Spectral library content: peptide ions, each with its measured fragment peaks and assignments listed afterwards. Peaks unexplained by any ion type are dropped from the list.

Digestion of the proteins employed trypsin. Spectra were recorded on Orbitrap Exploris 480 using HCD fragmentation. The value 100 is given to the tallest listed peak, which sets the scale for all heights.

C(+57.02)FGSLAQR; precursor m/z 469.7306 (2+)
101.071 5 Q immonium
120.081 18 F immonium
133.043 22 a1
158.092 2 y1-NH3
175.119 17 y1
280.111 69 a2
286.150 3 y2-NH3
303.177 3 y2
308.106 8 b2
365.128 6 b3
374.215 14 y3
460.723 7 p-H2O++
487.300 11 y4
574.331 14 y5
613.342 5 y6-H2O
614.327 3 y6-NH3
631.352 100 y6
778.421 20 y7
Match probability: 99%